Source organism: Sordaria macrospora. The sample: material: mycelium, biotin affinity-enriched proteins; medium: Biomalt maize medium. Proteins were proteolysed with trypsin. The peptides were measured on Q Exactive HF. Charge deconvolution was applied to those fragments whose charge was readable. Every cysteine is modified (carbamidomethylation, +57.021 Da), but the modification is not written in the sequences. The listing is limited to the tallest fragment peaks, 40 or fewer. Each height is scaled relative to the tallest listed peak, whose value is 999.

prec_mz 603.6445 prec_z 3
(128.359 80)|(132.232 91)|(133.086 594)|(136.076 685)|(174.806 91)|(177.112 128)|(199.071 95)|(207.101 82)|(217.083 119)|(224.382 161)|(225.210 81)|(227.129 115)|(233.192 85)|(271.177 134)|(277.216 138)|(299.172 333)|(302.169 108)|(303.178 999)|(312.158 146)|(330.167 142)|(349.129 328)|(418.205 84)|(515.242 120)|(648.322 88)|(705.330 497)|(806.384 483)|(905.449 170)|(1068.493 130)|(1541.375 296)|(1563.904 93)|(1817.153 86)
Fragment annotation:
303.178: y2+
418.205: y3+
648.322: y5+
705.330: y6+
806.384: y7+
905.449: y8+
217.083: b2+
330.167: b3+
515.242: b6+
199.071: b2-H2O+
312.158: b3-H2O+
302.169: a3+
299.172: LGGA internal
136.076: Imm-Y
Match: (fo)-STLGGAILYVTGMVDQR
Estimated confidence: 0.85
Formula: C78H129N21O26S; Monoisotopic mass: 1807.9138 Da; Precursor error: -1.2 ppm; Matched intensity: 60%; Protein: Elongation factor 1-alpha (SMACR_03426, A0A8S8ZCE2); Position in protein: 315-331; Observed mass: 1807.912 Da